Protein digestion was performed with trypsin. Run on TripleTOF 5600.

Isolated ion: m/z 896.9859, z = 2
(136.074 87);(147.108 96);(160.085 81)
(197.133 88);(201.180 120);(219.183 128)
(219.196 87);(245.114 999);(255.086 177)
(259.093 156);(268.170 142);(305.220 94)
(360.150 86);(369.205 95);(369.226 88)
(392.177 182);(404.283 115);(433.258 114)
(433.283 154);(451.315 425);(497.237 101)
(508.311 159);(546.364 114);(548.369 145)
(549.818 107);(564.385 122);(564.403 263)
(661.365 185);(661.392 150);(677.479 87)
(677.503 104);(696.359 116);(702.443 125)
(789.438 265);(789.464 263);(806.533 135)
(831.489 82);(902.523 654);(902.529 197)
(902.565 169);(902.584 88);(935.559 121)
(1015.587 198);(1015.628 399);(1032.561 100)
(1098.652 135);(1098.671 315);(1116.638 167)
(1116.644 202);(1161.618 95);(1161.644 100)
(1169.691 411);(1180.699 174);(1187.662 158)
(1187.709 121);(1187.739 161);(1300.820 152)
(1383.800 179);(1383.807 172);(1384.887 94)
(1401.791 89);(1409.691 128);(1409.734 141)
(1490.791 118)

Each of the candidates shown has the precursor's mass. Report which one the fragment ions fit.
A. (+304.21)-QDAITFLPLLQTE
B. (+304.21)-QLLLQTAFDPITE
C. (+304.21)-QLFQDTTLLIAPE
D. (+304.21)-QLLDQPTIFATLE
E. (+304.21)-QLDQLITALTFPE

(+304.21)-QLDQLITALTFPE, option E. Per candidate, the matched b and y ions number 0 for A, 1 for B, 2 for C, 2 for D and 9 for E.

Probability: 0.99
Peak annotations: y2 (245.114), b5 (902.523), b8-H2O (1169.691), b6 (1015.628), b4 (789.438), b7 (1116.644), y3 (392.177), b10-H2O (1383.807), b3 (661.392), b7-H2O (1098.652), b8 (1187.709), b2 (546.364)